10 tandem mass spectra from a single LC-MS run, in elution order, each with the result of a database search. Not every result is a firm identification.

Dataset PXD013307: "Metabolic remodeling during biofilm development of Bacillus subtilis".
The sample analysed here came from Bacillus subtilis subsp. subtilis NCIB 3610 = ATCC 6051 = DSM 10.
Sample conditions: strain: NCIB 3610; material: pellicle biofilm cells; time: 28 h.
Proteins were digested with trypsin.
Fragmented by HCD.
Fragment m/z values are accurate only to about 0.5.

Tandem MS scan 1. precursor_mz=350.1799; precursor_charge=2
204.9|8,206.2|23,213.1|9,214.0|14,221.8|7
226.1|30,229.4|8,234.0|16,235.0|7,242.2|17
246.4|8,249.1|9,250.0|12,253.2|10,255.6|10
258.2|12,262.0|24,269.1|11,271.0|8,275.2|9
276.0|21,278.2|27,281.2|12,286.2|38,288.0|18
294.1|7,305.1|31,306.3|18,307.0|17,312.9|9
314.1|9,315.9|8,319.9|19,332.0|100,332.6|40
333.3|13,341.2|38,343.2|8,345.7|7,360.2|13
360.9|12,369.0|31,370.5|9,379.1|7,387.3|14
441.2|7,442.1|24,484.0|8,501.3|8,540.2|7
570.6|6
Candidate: unidentified

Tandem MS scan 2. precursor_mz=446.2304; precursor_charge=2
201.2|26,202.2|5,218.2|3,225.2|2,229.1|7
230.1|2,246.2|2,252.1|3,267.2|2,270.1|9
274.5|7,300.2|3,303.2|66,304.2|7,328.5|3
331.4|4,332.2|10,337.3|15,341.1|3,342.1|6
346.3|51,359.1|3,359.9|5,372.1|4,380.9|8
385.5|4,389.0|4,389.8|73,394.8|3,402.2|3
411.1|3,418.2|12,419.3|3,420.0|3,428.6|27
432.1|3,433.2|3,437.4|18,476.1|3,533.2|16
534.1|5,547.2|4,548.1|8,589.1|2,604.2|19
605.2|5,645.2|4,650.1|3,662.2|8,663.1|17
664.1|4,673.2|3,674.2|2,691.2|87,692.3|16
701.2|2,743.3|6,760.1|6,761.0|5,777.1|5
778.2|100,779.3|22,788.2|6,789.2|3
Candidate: LSSADDKR (prob. 95%)
Ion assignments: 303.2 y2, 418.2 y3, 533.2 y4, 604.2 y5, 691.2 y6, 346.3 y6^2, 778.2 y7, 389.8 y7^2, 201.2 b2, 359.1 b4, 589.1 b6, 337.3 y6-18^2, 270.1 b3-18, 341.1 b4-18, 437.4 prec-18^2, 419.3 y3 iso1, 534.1 y4 iso1, 605.2 y5 iso1, 692.3 y6 iso1, 779.3 y7 iso1

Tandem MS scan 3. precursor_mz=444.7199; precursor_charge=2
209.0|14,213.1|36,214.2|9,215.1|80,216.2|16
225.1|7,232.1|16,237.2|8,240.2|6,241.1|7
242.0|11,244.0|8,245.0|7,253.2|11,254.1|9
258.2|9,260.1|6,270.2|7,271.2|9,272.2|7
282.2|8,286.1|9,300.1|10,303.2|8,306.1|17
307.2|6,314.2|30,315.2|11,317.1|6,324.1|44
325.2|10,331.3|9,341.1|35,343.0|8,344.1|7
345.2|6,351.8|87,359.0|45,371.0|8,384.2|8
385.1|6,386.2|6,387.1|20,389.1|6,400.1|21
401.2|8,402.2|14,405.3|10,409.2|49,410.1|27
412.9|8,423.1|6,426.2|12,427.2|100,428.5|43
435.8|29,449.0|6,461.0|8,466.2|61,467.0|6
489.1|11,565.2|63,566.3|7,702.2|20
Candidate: ADHVYQR (prob. 90%)
Ion assignments: 303.2 y2, 466.2 y3, 565.2 y4, 702.2 y5, 351.8 y5^2, 409.2 y6^2, 324.1 b3, 423.1 b4, 286.1 y2-17, 306.1 b3-18, 435.8 prec-18^2, 467.0 y3 iso1, 566.3 y4 iso1

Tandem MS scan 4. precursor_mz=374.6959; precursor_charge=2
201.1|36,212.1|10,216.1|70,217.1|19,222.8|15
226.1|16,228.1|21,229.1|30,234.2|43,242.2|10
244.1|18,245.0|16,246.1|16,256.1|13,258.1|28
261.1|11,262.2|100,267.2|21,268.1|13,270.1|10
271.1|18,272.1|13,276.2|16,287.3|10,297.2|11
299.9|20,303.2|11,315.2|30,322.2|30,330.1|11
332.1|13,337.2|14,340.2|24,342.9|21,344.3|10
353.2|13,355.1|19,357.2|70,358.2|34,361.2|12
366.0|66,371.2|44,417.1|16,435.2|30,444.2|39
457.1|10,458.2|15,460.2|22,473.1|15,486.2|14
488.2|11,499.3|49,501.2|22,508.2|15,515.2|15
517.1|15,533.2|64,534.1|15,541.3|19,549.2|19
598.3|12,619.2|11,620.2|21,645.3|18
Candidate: unidentified

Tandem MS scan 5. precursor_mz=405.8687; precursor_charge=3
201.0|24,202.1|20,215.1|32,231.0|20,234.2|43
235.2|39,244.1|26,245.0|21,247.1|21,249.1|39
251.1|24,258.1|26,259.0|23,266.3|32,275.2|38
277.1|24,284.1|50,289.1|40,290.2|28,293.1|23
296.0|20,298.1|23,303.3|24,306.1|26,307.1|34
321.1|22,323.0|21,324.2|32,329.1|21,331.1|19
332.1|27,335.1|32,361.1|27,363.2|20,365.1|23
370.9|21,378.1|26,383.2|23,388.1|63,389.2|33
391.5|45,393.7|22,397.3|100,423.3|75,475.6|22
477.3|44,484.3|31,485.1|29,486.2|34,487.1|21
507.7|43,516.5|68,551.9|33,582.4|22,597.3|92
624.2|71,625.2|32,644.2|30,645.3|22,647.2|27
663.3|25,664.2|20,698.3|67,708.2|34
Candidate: unassigned

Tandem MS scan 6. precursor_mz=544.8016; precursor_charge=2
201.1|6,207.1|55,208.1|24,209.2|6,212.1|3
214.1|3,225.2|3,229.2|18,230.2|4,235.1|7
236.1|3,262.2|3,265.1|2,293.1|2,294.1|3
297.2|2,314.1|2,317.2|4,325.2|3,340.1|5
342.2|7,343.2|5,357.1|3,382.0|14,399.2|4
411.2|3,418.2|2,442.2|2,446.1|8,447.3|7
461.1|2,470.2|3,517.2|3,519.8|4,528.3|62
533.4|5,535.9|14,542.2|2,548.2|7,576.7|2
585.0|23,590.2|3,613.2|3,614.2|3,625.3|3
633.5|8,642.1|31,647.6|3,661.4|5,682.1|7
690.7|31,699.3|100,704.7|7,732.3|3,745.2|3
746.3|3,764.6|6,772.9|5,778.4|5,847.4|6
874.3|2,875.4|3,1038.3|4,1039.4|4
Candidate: QLDALSNSLK (prob. 80%)
Ion assignments: 461.1 y4, 548.2 y5, 661.4 y6, 732.3 y7, 847.4 y8, 357.1 b3, 225.2 b2-17, 340.1 b3-17, 411.2 b4-17, 214.1 a2, 535.9 prec-18^2

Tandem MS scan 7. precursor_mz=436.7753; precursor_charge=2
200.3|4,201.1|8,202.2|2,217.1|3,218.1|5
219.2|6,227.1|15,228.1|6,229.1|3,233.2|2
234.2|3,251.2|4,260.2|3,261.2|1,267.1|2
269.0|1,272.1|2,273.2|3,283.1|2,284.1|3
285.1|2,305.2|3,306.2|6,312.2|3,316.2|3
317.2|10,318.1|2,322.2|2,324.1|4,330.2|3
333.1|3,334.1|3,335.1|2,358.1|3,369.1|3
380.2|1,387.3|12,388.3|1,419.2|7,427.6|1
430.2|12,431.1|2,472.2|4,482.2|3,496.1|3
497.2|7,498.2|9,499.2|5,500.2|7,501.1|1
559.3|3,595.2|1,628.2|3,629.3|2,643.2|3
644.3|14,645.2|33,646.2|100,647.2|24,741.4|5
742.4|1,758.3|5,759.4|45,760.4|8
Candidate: ILSELGIK (prob. 90%)
Ion assignments: 260.2 y2, 317.2 y3, 430.2 y4, 559.3 y5, 646.2 y6, 759.4 y7, 227.1 b2, 628.2 y6-18, 741.4 y7-18, 431.1 y4 iso1, 647.2 y6 iso1, 760.4 y7 iso1

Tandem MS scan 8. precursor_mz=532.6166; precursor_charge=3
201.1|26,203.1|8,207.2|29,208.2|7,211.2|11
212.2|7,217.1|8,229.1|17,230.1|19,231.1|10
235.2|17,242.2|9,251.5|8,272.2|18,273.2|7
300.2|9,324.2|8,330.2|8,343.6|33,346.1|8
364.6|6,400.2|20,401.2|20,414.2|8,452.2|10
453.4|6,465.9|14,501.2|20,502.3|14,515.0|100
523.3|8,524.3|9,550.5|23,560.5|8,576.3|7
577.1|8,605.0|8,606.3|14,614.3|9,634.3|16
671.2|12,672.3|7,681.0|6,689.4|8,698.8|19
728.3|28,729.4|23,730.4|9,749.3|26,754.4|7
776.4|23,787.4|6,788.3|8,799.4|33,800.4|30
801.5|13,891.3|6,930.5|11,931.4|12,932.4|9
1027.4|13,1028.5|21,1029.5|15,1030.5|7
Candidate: no confident match

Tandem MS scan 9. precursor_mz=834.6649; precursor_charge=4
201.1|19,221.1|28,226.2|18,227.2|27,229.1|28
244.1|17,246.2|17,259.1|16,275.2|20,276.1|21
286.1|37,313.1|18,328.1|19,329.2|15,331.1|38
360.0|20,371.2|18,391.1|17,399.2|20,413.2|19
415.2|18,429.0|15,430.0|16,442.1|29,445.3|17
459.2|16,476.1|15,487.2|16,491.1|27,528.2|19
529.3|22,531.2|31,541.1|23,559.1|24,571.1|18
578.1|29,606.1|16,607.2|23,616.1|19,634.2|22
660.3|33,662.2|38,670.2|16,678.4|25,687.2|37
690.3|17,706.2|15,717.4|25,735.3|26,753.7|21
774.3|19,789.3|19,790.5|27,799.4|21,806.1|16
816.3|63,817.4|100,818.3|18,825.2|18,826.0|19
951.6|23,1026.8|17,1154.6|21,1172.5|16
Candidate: not identified

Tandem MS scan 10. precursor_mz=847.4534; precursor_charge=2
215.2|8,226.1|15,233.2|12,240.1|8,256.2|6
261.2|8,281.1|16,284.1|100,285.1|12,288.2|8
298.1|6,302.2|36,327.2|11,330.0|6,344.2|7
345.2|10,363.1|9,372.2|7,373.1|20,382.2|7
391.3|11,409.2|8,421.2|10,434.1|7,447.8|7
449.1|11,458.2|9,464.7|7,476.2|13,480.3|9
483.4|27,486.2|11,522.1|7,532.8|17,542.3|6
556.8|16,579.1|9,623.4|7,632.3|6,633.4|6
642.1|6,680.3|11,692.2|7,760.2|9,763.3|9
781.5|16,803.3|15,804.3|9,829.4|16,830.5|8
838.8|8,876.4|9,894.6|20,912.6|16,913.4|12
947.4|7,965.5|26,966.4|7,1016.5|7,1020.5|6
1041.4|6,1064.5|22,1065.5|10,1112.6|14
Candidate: MEKKAVIITGGSSGMGK (prob. 45%)
Ion assignments: 623.4 y7, 680.3 y8, 781.5 y9, 391.3 y9^2, 894.6 y10, 447.8 y10^2, 261.2 b2, 763.3 y9-18, 876.4 y10-18, 372.2 b3-17, 233.2 a2, 838.8 prec-18^2